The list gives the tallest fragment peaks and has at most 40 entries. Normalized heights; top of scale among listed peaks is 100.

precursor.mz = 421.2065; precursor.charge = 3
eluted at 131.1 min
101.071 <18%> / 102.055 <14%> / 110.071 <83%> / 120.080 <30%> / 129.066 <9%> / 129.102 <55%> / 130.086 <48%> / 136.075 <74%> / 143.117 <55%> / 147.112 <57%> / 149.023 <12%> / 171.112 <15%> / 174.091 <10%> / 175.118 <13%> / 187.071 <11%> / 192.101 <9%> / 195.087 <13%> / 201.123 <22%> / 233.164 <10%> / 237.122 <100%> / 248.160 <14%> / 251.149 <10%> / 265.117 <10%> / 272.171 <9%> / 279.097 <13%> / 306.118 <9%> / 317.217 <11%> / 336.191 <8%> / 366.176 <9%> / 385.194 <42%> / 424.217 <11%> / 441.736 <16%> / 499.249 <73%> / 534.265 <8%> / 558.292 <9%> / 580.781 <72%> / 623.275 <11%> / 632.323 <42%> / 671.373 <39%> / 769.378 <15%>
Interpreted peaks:
ion	m/z
imm. E	102.055
imm. H	110.071
y1-H2O	129.102
y1-NH3	130.086
imm. Y	136.075
internal-GL-CO	143.117
y1	147.112
internal-GL	171.112
internal-GE	187.071
internal-HG	195.087
a2	237.122
internal-LH	251.149
b2	265.117
internal-YD	279.097
y3	317.217
internal-DLH	366.176
y7²⁺	385.194
y8²⁺	441.736
y9²⁺	499.249
y10²⁺	580.781
y6	632.323
y7	769.378
Call: TYDLHGEEGLK
Certainty: 0.99
Not ruled out: nothing close
Modifications: none
Backbone bonds with an ion: 7 of 10
Protein: DnaJ homolog dnj-20 (Bma-dnj-20, A0A4E9F807)
Observed mass: 1260.598 Da

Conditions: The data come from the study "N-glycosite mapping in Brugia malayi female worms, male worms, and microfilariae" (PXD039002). Taxon: Brugia malayi. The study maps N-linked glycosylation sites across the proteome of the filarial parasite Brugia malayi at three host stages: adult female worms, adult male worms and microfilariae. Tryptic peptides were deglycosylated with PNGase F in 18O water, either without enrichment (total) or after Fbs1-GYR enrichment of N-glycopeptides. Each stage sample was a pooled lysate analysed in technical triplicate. Sample conditions: material: whole worms; time: adult male; treatment: PNGase F deglycosylation in 18O water; extract: total tryptic peptides (no enrichment). Peptides were generated by digestion with trypsin. Measured on Q Exactive.